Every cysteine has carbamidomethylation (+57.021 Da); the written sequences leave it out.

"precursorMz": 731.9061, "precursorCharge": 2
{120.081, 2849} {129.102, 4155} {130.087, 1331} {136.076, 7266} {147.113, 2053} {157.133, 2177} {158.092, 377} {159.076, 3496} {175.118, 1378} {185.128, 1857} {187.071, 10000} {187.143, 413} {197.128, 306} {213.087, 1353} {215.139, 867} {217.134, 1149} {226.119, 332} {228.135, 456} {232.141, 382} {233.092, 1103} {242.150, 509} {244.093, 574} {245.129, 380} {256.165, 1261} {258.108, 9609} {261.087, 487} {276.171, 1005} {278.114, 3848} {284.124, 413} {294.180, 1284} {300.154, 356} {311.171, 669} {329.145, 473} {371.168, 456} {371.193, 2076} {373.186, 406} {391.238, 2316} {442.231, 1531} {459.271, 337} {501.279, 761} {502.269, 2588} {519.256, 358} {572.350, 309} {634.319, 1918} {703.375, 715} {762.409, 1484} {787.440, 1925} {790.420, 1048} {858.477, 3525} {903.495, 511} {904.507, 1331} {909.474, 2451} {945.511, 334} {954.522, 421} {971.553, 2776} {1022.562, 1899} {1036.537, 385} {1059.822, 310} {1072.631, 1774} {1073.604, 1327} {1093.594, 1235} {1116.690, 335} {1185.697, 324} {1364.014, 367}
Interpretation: YNLTLANTINIGR, 99%
Modified residues: none
Explained intensity: 26%
Peak annotations: 136.076 [imm(Y)] | 158.092 [y1-NH3] | 175.118 [y1] | 232.141 [y2] | 261.087 [b2-NH3] | 278.114 [b2] | 373.186 [b3-H2O] | 459.271 [y4] | 572.350 [y5] | 787.440 [y7] | 790.420 [b7] | 858.477 [y8] | 954.522 [y9-NH3] | 971.553 [y9] | 1072.631 [y10] | 1185.697 [y11]
Probable co-eluting peptide: DAALALFKDQPFK, 2+, precursor 732.40. Ions: 147.113 [y1] | 187.071 [b2] | 258.108 [b3] | 294.180 [y2] | 371.193 [b4] | 442.231 [b5] | 634.319 [y5] | 762.409 [y6] | 1022.562 [y8]

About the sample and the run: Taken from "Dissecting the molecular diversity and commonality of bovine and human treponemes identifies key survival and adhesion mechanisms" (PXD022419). The sample: material: cell pellet. The protease used was trypsin. These spectra were measured on Q Exactive.